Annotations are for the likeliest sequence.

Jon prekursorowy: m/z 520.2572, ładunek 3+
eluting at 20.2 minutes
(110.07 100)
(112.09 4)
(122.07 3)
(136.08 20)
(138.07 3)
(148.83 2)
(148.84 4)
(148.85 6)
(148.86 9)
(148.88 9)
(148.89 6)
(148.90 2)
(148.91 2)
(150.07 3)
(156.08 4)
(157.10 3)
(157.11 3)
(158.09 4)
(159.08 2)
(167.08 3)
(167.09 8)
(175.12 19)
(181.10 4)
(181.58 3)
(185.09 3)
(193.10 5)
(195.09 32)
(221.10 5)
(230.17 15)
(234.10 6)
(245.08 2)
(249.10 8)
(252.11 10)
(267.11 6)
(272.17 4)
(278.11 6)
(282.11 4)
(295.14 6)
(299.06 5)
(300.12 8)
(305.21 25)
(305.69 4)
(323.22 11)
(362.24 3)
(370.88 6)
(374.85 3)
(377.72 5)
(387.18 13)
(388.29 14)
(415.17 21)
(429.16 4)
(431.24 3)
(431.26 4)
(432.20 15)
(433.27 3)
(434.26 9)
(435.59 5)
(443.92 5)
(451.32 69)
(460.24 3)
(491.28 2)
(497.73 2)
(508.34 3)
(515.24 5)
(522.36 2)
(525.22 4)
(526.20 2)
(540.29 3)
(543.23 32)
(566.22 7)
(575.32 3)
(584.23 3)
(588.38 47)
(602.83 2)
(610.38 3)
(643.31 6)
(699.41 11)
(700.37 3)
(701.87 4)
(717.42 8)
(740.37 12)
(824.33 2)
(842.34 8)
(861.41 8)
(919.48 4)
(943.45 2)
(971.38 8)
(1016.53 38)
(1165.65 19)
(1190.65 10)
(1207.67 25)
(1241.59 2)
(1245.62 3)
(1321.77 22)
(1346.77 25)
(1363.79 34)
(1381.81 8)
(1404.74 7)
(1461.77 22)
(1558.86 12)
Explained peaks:
  451.32 y1 +K[TMTpro]
  588.38 y2 +H
  717.42 y3 +E
  919.48 y5 +SD
  460.24 y5++
  1016.53 y6 +P
  195.09 b2 +HG
  252.11 b3 +G
  415.17 b4 +Y
  543.23 b5 +Q
  842.34 b8 +PSD
  971.38 b9 +E
  699.41 y3-H2O
  234.10 b3-H2O
  525.22 b5-H2O
  526.20 b5-NH3
  824.33 b8-H2O
  167.09 a2
  387.18 a4
  515.24 a5
  157.10 int PS-CO
  167.08 int PS-H2O
  185.09 int PS
  245.08 int DE
  249.10 int EH-H2O
  267.11 int EH
  278.11 int GGY
  282.11 int PSD-H2O
  300.12 int PSD
  429.16 int PSDE
  566.22 int PSDEH
  110.07 imm H
  136.08 imm Y
  305.21 intact tag
Putative peptide: HGGYQPSDEHK[TMTpro] 0.99
Modifications: a TMTpro tag on K11
Calculated monoisotopic mass: 1557.7497 Da
Explained intensity: 53%
Backbone bonds with an ion: 8 of 10
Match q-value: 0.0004
Organism: Mus musculus
Observed mass: 1557.750 Da

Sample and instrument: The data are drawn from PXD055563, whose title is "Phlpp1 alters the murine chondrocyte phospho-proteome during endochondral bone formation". This sample is of Mus musculus origin. Recorded for this sample: material: chondrocytes; extract: total protein (unenriched); fraction: 10. The sample was digested using trypsin. The mass spectrometer used for acquisition was Orbitrap Fusion Lumos.